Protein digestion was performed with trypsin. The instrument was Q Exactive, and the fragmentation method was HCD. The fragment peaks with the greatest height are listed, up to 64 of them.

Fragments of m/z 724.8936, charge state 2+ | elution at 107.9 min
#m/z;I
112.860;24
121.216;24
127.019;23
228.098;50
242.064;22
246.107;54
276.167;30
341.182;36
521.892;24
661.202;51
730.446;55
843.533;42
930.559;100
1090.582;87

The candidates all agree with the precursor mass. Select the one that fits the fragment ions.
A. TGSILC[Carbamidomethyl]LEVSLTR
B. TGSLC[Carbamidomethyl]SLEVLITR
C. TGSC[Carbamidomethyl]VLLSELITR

Answer: B
Matches (b and y ions) = 3 for A, 6 for B and 2 for C.

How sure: 0.99
Ions assigned: 930.56 = y8, 1090.58 = y9, 730.45 = y6, 246.11 = b3, 228.10 = b3-18, 843.53 = y7, 341.18 = b4-18, 276.17 = y2